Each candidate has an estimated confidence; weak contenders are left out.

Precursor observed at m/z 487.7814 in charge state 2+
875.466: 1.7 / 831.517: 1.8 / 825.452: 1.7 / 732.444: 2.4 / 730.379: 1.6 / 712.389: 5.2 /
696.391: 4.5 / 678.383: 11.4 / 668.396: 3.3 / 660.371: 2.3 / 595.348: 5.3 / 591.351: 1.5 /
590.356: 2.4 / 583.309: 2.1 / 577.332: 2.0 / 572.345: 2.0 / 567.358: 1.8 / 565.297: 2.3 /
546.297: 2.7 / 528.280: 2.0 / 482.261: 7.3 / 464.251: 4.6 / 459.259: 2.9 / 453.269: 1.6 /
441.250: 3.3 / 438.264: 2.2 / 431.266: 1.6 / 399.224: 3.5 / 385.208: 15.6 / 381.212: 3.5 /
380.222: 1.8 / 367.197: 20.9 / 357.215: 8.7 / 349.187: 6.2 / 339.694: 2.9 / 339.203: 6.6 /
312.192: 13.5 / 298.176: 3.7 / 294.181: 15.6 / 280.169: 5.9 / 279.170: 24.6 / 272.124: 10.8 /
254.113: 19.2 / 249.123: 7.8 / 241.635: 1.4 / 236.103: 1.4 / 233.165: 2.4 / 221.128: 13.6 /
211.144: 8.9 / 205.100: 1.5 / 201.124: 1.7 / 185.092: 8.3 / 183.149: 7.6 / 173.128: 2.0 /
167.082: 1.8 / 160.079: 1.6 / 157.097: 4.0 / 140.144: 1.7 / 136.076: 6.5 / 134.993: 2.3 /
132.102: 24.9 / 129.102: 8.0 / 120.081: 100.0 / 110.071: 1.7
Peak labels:
m/z 132.102: y1+
m/z 279.170: y2+
m/z 380.222: y3+
m/z 590.356: y5+
m/z 185.092: b2+
m/z 272.124: b3+
m/z 385.208: b4+
m/z 482.261: b5+
m/z 595.348: b6+
m/z 696.391: b7+
m/z 572.345: y5-H2O+
m/z 167.082: b2-H2O+
m/z 254.113: b3-H2O+
m/z 367.197: b4-H2O+
m/z 464.251: b5-H2O+
m/z 577.332: b6-H2O+
m/z 678.383: b7-H2O+
m/z 825.452: b8-H2O+
m/z 157.097: a2+
m/z 357.215: a4+
m/z 668.396: a7+
m/z 173.128: internal SI-CO
m/z 183.149: internal IP-CO
m/z 201.124: internal SI
m/z 211.144: internal IP
m/z 221.128: internal TF-CO
m/z 249.123: internal TF
m/z 294.181: internal PIT-H2O
m/z 298.176: internal PSI
m/z 312.192: internal PIT
m/z 459.259: internal PITF
m/z 120.081: immonium F
Leading candidate: SPSIPITFL, probability 99%
PTMs: none
Molecular formula: C47H75N9O13
Error: -0.2 ppm
Matched intensity: 80%
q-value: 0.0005
Measured neutral mass: 973.548 Da

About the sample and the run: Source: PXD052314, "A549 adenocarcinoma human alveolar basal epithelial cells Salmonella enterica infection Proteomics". The study covers Escherichia coli and Homo sapiens. Sample conditions: strain: A549; material: cells. Digestion enzyme: none used. Note that the data were acquired on Orbitrap Exploris 480 with HCD fragmentation.